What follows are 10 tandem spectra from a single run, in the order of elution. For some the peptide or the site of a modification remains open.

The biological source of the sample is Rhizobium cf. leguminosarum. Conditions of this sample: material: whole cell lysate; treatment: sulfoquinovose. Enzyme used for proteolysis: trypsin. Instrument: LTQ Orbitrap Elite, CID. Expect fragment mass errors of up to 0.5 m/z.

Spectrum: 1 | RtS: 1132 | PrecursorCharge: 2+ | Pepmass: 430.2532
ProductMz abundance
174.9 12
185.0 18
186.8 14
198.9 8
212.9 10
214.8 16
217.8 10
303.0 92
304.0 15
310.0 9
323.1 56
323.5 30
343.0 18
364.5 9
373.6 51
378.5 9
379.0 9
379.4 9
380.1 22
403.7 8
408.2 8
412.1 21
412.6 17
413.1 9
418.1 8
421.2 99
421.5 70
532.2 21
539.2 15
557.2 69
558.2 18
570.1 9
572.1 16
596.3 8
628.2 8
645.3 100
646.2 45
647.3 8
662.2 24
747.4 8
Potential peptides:
  LTLNDKR (strong, 95%)
Assigned peaks:
y1: 174.9
y2: 303.0
b3-H2O: 310.0
y5++: 323.1
y6++: 373.6
y3: 418.1
precursor-H2O++: 421.2
y4: 532.2
b5-H2O: 539.2
b5: 557.2
b5 isotope: 558.2
y5-NH3: 628.2
y5: 645.3
y5 isotope: 646.2

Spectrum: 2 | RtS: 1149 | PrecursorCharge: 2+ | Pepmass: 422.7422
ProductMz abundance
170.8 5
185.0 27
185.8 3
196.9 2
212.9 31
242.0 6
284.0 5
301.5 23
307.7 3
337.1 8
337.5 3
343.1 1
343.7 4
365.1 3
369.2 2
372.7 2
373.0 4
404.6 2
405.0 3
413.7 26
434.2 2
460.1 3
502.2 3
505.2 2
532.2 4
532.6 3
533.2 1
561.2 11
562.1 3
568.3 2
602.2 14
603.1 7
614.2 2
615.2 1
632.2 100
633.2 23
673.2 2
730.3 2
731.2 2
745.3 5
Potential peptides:
  VLATSPEK (strong, 90%)
Assigned peaks:
a2: 185.0
b2: 212.9
b3: 284.0
y3: 373.0
precursor-H2O++: 413.7
y4: 460.1
y5: 561.2
y5 isotope: 562.1
y6-H2O: 614.2
y6: 632.2
y6 isotope: 633.2
y7: 745.3

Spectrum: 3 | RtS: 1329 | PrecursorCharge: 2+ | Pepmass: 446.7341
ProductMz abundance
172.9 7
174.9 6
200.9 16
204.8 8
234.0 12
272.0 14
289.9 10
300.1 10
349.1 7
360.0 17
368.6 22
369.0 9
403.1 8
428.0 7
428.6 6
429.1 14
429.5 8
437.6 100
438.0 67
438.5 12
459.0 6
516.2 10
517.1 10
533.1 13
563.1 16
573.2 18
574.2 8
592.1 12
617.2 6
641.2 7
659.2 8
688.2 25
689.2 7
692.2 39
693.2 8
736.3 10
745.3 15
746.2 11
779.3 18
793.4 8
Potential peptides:
  LSETLDSK (strong, 90%)
Assigned peaks:
a2: 172.9
b2: 200.9
y2: 234.0
y3: 349.1
a4: 403.1
precursor-H2O++: 437.6
a5: 516.2
y5: 563.1
b6-H2O: 641.2
b6: 659.2
y6: 692.2
y6 isotope: 693.2
y7: 779.3

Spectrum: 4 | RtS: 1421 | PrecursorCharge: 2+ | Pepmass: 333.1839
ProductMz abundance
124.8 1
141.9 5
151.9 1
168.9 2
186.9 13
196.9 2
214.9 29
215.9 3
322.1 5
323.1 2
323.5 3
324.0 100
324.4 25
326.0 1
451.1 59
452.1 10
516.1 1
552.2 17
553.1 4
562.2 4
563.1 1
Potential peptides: unassigned

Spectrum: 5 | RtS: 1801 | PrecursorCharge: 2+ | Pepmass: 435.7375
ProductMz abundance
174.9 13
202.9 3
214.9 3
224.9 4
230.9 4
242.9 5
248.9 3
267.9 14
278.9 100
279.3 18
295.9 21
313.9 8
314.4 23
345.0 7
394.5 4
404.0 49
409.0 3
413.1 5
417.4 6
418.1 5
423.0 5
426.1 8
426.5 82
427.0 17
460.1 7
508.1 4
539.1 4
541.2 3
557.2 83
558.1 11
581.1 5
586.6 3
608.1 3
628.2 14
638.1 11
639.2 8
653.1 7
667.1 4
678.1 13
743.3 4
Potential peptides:
  ELAPDGIR (moderate, 80%)
  anything else (very weak, 20%)
Assigned peaks:
y1: 174.9
a2: 214.9
b2-H2O: 224.9
b2: 242.9
y5++: 278.9
b3-H2O: 295.9
b3: 313.9
y6++: 314.4
y3: 345.0
precursor-H2O++: 426.5
y4: 460.1
b5-H2O: 508.1
y5-H2O: 539.1
y5: 557.2
y5 isotope: 558.1
y6: 628.2
b7-H2O: 678.1

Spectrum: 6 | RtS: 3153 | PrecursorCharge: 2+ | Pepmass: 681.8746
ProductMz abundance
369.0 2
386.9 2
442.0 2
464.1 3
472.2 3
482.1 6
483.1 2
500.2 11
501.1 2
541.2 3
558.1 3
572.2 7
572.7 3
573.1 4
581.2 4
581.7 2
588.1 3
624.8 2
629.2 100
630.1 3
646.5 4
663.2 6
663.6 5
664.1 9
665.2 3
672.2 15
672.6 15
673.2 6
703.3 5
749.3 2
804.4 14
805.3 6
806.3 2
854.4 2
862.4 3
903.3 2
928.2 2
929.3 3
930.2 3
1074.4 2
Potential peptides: no reliable match

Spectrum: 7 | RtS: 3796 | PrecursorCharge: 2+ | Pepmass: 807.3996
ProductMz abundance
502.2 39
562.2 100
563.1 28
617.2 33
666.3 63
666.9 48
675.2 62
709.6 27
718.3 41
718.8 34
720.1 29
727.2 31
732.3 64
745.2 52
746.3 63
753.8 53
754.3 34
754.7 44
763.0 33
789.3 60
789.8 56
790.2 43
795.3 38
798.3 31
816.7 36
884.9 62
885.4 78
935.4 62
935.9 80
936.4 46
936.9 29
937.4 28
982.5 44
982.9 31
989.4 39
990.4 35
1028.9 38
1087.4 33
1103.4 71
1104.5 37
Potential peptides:
  QVTGTHISIDGGWTAA (weak, 55%)
  anything else (weak, 45%)
Assigned peaks:
y6: 562.2
y6 isotope: 563.1
a7: 709.6
b7-NH3: 720.1
precursor-H2O++: 798.3

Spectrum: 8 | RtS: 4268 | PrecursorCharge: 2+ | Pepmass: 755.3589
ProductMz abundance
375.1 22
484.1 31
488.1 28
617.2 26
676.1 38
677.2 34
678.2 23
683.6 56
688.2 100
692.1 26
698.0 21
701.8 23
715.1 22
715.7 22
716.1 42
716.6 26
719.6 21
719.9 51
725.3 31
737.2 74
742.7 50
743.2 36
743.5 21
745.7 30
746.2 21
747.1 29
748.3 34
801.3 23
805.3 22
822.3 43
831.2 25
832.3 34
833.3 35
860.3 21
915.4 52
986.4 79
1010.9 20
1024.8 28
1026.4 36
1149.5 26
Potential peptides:
  DGSTYANIAELAER (very strong, 98%)
Assigned peaks:
y3: 375.1
y4: 488.1
y5: 617.2
y6: 688.2
b7-NH3: 692.1
y13++: 698.0
precursor-H2O++: 746.2
y7: 801.3
b8-NH3: 805.3
b8: 822.3
y8: 915.4
y9: 986.4
y10: 1149.5

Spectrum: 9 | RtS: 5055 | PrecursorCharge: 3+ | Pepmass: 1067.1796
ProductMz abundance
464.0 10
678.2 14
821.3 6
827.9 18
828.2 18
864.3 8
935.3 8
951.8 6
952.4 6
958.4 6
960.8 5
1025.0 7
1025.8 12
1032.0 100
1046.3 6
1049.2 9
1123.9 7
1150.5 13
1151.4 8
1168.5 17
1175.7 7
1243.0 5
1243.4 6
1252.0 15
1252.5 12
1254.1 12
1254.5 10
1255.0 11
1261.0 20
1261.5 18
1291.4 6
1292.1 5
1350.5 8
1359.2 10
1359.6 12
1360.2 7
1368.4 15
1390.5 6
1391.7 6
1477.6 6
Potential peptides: no confident match

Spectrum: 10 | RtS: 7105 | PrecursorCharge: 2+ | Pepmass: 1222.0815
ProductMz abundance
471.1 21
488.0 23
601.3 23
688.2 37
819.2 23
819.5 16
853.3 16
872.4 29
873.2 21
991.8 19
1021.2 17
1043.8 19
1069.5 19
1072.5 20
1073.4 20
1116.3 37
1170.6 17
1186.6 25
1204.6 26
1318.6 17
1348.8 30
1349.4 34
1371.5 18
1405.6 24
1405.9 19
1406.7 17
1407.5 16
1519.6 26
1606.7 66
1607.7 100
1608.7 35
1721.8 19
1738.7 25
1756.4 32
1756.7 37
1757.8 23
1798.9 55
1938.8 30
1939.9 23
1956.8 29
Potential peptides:
  TAAYDAMISNWFAEALSIDTPR (strong, 90%)
Assigned peaks:
y4-NH3: 471.1
y4: 488.0
y5: 601.3
y6: 688.2
b8-H2O: 819.2
y8: 872.4
b10-NH3: 1021.2
y10: 1072.5
b12: 1371.5
y12: 1405.6
y13: 1519.6
y14: 1606.7
b16-NH3: 1738.7
b18-NH3: 1938.8
b18-NH3 isotope: 1939.9